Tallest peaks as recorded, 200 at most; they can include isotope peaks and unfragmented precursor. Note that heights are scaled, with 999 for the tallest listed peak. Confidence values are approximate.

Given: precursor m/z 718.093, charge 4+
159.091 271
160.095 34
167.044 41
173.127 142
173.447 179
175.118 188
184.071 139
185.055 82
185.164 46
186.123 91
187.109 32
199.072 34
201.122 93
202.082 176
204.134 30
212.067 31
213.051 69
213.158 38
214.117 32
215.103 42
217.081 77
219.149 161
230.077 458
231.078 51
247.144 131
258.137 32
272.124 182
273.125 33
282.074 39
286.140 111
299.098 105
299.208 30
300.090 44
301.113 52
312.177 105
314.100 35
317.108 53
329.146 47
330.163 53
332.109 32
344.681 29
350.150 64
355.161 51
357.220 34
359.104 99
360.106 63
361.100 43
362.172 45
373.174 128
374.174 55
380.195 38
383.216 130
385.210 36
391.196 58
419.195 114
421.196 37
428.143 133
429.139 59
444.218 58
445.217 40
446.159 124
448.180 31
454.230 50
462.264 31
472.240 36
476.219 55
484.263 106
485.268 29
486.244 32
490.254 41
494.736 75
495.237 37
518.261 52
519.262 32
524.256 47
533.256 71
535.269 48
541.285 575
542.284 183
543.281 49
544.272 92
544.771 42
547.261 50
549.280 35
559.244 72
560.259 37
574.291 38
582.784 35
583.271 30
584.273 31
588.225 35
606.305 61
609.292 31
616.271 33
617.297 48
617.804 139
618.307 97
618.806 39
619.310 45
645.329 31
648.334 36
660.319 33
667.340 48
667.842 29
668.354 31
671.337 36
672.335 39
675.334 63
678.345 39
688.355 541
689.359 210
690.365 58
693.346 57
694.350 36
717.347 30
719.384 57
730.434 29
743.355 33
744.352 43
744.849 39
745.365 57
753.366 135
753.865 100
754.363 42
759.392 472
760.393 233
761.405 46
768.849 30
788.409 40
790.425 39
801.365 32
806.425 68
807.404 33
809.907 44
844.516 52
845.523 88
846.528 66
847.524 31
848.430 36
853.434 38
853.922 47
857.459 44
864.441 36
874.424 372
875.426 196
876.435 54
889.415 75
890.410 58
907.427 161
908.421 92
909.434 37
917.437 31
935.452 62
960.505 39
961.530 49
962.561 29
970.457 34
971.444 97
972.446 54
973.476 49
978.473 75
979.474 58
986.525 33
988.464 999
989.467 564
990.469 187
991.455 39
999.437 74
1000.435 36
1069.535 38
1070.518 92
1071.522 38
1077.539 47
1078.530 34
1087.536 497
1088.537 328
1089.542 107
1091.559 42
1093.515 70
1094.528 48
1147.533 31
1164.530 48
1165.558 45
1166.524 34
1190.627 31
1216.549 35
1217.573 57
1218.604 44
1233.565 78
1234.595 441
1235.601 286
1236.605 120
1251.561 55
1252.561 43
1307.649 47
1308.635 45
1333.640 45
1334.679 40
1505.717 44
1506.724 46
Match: NDSELGKYWASLGDVFVNDAFGTAHR (prob. 99%)
Matched intensity: 75%; Bond coverage: 23 of 25; From protein: Phosphoglycerate kinase (pgk, Q8RFN7); Species: Fusobacterium nucleatum; Precursor neutral mass: 2868.343 Da
Peak annotations: 159.091 imm W, 160.095 imm W isotope, 173.127 internal SL-CO, 175.118 y1+, 186.123 internal GK, 187.109 internal DV-CO, 199.072 internal SE-H2O, 201.122 internal SL, 202.082 a2+, 212.067 b2-H2O+, 213.051 b2-NH3+, 215.103 internal DV, 217.081 internal SE, 219.149 internal VF-CO, 230.077 b2+, 231.078 b2+ isotope, 247.144 internal VF, 272.124 internal GDV, 273.125 internal GDV isotope, 286.140 internal LGD, 299.098 b3-H2O+, 299.208 internal LGK, 300.090 b3-NH3+, 301.113 internal NDA, 312.177 y2+, 314.100 internal DSE-H2O, 317.108 b3+, 329.146 internal VND, 330.163 y9+++, 332.109 internal DSE, 344.681 y6++, 350.150 internal YW, 362.172 internal DVF, 373.174 internal SLGD, 374.174 internal SLGD isotope, 380.195 y7++, 383.216 y3+, 385.210 internal LGDV, 419.195 internal GDVF, 428.143 b4-H2O+, 446.159 b4+, 476.219 internal FVND, 484.263 y4+, 485.268 y4+ isotope, 494.736 y9++, 495.237 y9++ isotope, 524.256 y5-NH3+, 535.269 y10-H2O++, 541.285 y5+, 542.284 y5+ isotope, 544.272 y10++, 544.771 y10++ isotope, 547.261 b9++, 559.244 b5+, 609.292 y11-NH3++, 616.271 b6+, 617.804 y11++, 618.307 y11++ isotope, 618.806 y11++ 2nd isotope, 619.310 y11++ 3rd isotope, 667.340 y12++, 667.842 y12++ isotope, 671.337 y6-NH3+, 688.355 y6+, 689.359 y6+ isotope, 690.365 y6+ 2nd isotope, 744.352 b7+, 753.366 y14++, 753.865 y14++ isotope, 754.363 y14++ 2nd isotope, 759.392 y7+, 760.393 y7+ isotope, 768.849 b14++, 809.907 y15++, 853.434 y16++, 874.424 y8+, 875.426 y8+ isotope, 876.435 y8+ 2nd isotope, 889.415 b8-H2O+, 890.410 b8-H2O+ isotope, 907.427 b8+, 970.457 y9-H2O+, 971.444 y9-NH3+, 972.446 y9-NH3+ isotope, 973.476 y18-NH3++, 988.464 y9+, 989.467 y9+ isotope, 990.469 y9+ 2nd isotope, 1069.535 y10-H2O+, 1070.518 y10-NH3+, 1071.522 y10-NH3+ isotope, 1087.536 y10+, 1088.537 y10+ isotope, 1089.542 y10+ 2nd isotope, 1093.515 b9+, 1094.528 b9+ isotope, 1164.530 b10+, 1217.573 y11-NH3+, 1233.565 b11-H2O+, 1234.595 y11+, 1235.601 y11+ isotope, 1236.605 y11+ 2nd isotope, 1251.561 b11+, 1252.561 b11+ isotope, 1333.640 y12+, 1505.717 y14+, 1506.724 y14+ isotope

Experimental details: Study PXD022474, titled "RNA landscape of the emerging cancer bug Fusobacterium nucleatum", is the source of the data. Organism: Fusobacterium nucleatum subsp. nucleatum ATCC 23726. Experimental condition: strain: ATCC 23726. The enzyme used for digestion was trypsin. Instrument and fragmentation method: Orbitrap Fusion, HCD.